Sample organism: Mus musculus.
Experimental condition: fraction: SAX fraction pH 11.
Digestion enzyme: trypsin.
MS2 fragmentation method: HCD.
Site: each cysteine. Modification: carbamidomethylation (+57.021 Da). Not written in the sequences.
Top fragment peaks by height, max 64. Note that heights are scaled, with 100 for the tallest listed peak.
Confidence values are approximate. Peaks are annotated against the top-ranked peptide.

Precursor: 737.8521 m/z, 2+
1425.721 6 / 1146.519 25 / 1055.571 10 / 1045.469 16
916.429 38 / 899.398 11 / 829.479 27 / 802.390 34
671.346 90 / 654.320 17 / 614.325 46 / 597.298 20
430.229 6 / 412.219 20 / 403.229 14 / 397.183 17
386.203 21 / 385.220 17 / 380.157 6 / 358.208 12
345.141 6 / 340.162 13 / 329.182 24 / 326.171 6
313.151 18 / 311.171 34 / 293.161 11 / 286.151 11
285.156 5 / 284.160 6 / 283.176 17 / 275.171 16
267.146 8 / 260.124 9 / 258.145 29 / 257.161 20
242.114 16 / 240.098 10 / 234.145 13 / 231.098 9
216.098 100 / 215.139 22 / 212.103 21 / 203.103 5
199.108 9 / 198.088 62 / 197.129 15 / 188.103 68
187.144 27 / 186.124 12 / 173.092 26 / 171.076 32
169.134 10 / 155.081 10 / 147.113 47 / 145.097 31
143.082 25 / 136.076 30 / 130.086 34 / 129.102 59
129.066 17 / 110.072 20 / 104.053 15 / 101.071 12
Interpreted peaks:
y1 +K 147.113
y2 +Q 275.171
y3 +Q 403.229
y5 +PN 614.325
y6 +G 671.346
y7 +M 802.390
y8 +N 916.429
y9 +E 1045.469
y10 +T 1146.519
b2 +NT 216.098
b3 +L 329.182
b4 +T 430.229
y1-H2O 129.102
y1-NH3 130.086
y2-H2O 257.161
y2-NH3 258.145
y3-H2O 385.220
y3-NH3 386.203
y5-NH3 597.298
y6-NH3 654.320
y8-NH3 899.398
b2-H2O 198.088
b3-H2O 311.171
b4-H2O 412.219
a2 188.103
GP internal 155.081
TL-CO internal 187.144
TL-H2O internal 197.129
TE-CO internal 203.103
PN internal 212.103
TL internal 215.139
TE internal 231.098
PNQ internal 340.162
TEN internal 345.141
GPNQ internal 397.183
Imm-Q 101.071
Imm-M 104.053
Possible identities:
1) NTLTENMGPNQQK (confident)
Modified residues: none
Theoretical neutral mass: 1473.6882 Da
Mass error: +1.0 ppm
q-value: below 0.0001
From protein: E3 SUMO-protein ligase RanBP2 (Ranbp2, Q9ERU9)
Order taken from the database: N1-T2, P9-N10